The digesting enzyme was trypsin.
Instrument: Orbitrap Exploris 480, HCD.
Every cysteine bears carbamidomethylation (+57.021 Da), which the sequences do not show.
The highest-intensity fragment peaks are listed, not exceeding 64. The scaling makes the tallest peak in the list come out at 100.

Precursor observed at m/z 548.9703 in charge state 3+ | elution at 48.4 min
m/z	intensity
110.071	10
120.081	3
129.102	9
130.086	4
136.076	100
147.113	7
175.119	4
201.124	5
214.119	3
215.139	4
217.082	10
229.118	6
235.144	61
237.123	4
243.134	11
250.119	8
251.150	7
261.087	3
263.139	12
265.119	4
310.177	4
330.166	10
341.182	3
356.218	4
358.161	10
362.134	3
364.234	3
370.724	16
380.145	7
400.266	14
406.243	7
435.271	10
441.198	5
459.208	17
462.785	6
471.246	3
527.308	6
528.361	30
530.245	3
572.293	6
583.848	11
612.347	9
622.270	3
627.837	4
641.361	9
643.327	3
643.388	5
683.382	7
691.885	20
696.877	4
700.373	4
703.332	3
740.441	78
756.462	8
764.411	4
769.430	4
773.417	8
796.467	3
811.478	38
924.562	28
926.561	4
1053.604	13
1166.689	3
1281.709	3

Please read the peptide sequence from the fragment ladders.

From precursor m/z 548.9703 and charge 3+, the neutral mass comes to 1643.889 Da.

y ladder (C-terminus first), start = water + proton (19.018):
y1 147.113: +128.095 = K
y3 400.266: +253.153 = a gap that may be P + R (this step gives no order)
y4 528.361: +128.095 = K
y5 643.388: +115.027 = D
y6 740.441: +97.053 = P
y7 811.478: +71.037 = A
y8 924.562: +113.084 = L/I
y9 1053.604: +129.042 = E
y10 1166.689: +113.085 = L/I
y11 1281.709: +115.020 = D
What is left from the last y ion to MH+: 363.19 = residues not identified by this step

Partial sequence: {363.19}DLELAPDK{253.153}K. L = Leu or Ile.

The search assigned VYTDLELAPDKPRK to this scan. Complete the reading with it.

- VYT: calculated 363.179, observed 363.19
- PR: calculated 253.154, observed 253.153
Total: 1643.888 Da calculated, 1643.889 Da from the precursor.

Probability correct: 99%
Peak labels: 136.076 imm. Y; 740.441 y6; 235.144 a2; 811.478 y7; 528.361 y4; 924.562 y8; 691.885 y12^2; 459.208 int. TDLE; 370.724 y6^2; 400.266 y3; 1053.604 y9; 263.139 b2; 243.134 int. LE; 583.848 y10^2; 217.082 int. TD; 330.166 int. TDL; 358.161 int. DLE; 641.361 y11^2; 129.102 y1-H2O; 773.417 y13^2; 147.113 y1; 406.243 y7^2; 380.145 int. YTD; 527.308 y9^2; 229.118 int. DL; 462.785 y8^2; 201.124 int. DL-CO; 643.388 y5; 265.119 int. YT; 764.411 y13-H2O^2; 237.123 int. YT-CO; 356.218 int. LEL; 215.139 int. LE-CO; 130.086 y1-NH3; 362.134 int. YTD-H2O; 471.246 int. DLEL; 1166.689 y10; 703.332 b6-H2O; 341.182 int. PDK; 1281.709 y11